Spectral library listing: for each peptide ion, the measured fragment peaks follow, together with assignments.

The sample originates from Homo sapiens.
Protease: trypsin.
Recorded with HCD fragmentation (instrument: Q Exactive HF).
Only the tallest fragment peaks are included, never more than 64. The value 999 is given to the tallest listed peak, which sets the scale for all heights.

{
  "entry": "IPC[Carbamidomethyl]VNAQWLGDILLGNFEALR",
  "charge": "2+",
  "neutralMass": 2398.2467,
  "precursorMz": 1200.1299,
  "peaks": [[169.1334, 170], [175.1194, 871, "y1"], [183.1496, 280, "a2"], [197.1285, 352], [201.1239, 317], [211.1446, 305, "b2"], [215.1397, 195], [226.1192, 316], [262.1515, 180], [272.1721, 335], [282.1807, 171], [283.1414, 213], [357.1620, 218], [385.1729, 230], [396.1874, 187], [547.2864, 204], [606.3203, 234], [677.3676, 242], [771.3656, 999], [806.4229, 421, "y7"], [885.4083, 606], [919.4956, 326, "y8"], [920.4810, 178], [923.4888, 221], [969.4636, 180, "b8"], [998.4848, 224], [999.4894, 231], [1001.5074, 204], [1008.4963, 174], [1032.5715, 301, "y9"], [1052.5564, 200], [1082.5334, 215, "b9"], [1087.5366, 224], [1111.5688, 314], [1142.5702, 172], [1144.5906, 194], [1145.6572, 326, "y10"], [1182.5879, 353], [1191.1019, 311, "precursor-H2O++"], [1191.6156, 649, "precursor-NH3++"], [1192.0946, 586], [1260.6799, 216, "y11"], [1271.6705, 298], [1312.6418, 175], [1317.7157, 813, "y12"], [1335.6569, 191], [1368.6821, 248], [1406.7561, 173], [1430.8124, 603, "y13"], [1452.7152, 197], [1481.7362, 223], [1482.7402, 255], [1593.8173, 186, "b14"], [1609.8300, 224], [1616.8696, 477, "y14"], [1722.8892, 318], [1744.9202, 309, "y15"], [1777.9409, 192], [1793.9395, 235], [1815.9583, 217, "y16"], [1930.0238, 247, "y17"], [1930.9960, 259], [2004.0748, 233], [2005.1051, 197]]
}
Assignment confidence: 99%